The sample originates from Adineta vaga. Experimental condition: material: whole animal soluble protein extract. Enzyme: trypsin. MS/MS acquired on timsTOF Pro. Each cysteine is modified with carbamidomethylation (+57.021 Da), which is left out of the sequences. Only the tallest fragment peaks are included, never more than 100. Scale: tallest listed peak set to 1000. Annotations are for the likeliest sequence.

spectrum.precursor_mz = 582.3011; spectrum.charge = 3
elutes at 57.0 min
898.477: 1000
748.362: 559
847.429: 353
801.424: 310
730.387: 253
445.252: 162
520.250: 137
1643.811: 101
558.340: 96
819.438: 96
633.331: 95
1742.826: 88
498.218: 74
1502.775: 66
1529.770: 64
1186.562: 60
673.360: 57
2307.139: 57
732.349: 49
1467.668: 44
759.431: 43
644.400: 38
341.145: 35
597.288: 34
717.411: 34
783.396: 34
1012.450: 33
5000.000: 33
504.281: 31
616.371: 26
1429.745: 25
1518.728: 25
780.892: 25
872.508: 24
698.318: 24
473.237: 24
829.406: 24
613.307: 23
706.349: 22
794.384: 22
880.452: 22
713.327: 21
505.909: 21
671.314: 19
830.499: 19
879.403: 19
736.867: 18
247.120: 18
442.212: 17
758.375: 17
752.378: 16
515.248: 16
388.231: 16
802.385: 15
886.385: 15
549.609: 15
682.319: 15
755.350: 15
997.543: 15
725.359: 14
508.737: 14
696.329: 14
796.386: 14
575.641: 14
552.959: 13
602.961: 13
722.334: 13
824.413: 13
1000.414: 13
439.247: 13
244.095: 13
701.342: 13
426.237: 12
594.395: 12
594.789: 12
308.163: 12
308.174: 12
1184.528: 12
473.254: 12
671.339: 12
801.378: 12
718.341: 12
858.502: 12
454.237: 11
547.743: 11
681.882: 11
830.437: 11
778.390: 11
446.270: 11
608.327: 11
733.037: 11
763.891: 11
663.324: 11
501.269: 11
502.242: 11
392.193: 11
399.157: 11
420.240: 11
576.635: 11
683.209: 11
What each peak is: 244.10: int AGD, 308.16: b_6-H2O 2+, 308.17: b_3, 341.15: int PAGD, 388.23: y_4, 445.25: y_5, 502.24: b_5-H2O, 520.25: b_5, 558.34: y_6, 576.64: precursor-NH3 3+, 633.33: b_6, 673.36: y_7, 730.39: y_8, 748.36: b_7, 801.42: y_9, 819.44: a_8, 847.43: b_8, 880.45: y_10-H2O, 898.48: y_10, 997.54: y_11
Call: HIGPDIDVPAGDIGVGGR, very strong, 99%
PTMs: none
Formula: C75H121N23O25
Precursor error: -5.1 ppm
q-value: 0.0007
Precursor neutral mass: 1743.881 Da
Likely co-fragmented peptide: KHFEAFGPITDLQLK/3 at m/z 581.99, with 613.31: b_5, 616.37: y_5, 717.41: y_6, 830.50: y_7